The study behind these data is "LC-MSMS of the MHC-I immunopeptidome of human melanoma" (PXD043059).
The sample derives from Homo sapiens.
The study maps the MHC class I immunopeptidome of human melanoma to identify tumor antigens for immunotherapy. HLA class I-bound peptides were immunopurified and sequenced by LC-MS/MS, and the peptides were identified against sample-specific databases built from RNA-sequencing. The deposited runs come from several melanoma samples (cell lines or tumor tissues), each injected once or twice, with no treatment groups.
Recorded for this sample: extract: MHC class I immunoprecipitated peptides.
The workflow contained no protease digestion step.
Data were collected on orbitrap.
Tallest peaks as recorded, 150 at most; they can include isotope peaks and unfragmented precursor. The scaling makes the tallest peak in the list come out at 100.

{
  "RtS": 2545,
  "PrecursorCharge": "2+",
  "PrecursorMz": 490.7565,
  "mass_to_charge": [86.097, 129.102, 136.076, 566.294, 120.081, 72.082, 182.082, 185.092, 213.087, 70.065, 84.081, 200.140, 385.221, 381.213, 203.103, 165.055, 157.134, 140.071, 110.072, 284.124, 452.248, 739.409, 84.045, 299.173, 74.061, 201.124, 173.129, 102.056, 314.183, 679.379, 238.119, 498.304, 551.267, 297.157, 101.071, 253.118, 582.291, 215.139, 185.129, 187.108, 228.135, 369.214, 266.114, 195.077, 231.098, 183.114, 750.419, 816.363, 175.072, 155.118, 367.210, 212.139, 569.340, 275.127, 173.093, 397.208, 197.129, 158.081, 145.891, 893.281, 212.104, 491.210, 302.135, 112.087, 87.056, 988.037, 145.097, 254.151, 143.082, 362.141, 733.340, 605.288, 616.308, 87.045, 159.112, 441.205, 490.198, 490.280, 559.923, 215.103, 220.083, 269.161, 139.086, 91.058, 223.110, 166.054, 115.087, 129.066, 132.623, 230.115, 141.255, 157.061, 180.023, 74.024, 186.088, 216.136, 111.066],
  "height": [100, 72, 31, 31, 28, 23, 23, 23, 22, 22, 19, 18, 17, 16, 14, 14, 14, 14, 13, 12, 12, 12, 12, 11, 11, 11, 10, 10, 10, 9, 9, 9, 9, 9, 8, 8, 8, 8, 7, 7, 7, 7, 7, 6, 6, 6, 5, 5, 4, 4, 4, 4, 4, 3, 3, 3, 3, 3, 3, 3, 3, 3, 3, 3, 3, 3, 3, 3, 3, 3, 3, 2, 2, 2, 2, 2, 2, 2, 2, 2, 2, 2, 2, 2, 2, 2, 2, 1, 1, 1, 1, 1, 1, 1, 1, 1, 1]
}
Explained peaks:
86.097: imm L/I
136.076: imm Y
566.294: y5
182.082: y1
213.087: b2-H2O
84.081: imm K-NH3
385.221: internal NAKA
381.213: y3
203.103: a2
284.124: b3-H2O
452.248: y4
84.045: imm E-H2O
299.173: internal ALN
74.061: imm T
102.056: a1
314.183: internal NAK
679.379: y6
253.118: y2
582.291: b6-H2O
231.098: b2
750.419: y7
397.208: b4-H2O
302.135: b3
87.056: imm N
Shortlist:
- ETALNAKAY | 99%
Modifications: none; Molecular formula: C43H69N11O15; Matched intensity: 45%; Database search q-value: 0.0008; Order taken from the database: E1-T2